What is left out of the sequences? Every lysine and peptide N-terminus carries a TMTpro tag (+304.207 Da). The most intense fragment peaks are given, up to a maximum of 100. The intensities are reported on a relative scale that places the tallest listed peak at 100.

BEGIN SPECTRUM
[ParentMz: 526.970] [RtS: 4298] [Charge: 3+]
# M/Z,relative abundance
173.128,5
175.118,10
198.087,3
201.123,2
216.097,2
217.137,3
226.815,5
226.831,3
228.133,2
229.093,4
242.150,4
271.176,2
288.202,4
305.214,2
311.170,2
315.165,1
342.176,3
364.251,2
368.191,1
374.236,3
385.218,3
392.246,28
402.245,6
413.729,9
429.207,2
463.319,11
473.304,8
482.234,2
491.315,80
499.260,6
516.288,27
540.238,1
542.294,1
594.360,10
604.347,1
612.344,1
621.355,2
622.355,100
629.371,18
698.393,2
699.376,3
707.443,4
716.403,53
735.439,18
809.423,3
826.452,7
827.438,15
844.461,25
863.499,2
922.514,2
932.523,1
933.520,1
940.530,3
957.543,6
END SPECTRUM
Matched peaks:
175.118: y1
288.202: y2
402.245: y3
516.288: y4
629.371: y5
716.403: y6
844.461: y7
957.543: y8
392.246: b1
491.315: b2
622.355: b3
735.439: b4
863.499: b5
271.176: y2-NH3
385.218: y3-NH3
499.260: y4-NH3
612.344: y5-NH3
698.393: y6-H2O
699.376: y6-NH3
826.452: y7-H2O
827.438: y7-NH3
413.729: y7-H2O²⁺
473.304: b2-H2O
604.347: b3-H2O
932.523: b6-H2O
364.251: a1
463.319: a2
594.360: a3
707.443: a4
173.128: int SL-CO
198.087: int QS-H2O
201.123: int SL
216.097: int QS
228.133: int LN
229.093: int NN
242.150: int LQ
315.165: int SLN
342.176: int LNN
429.207: int SLNN
305.214: intact tag
933.520: b6-H2O isotope
Leading candidate: SVMLQSLNNIR
Certainty: 0.99
PTMs: only the fixed ones; Calculated mass: 1577.8884 Da; Explained intensity: 94%; Bond coverage: 10 of 10; Order not shown by the fragments: none

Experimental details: Enzyme used for proteolysis: trypsin. Tandem mass spectra were obtained on Orbitrap Fusion Lumos.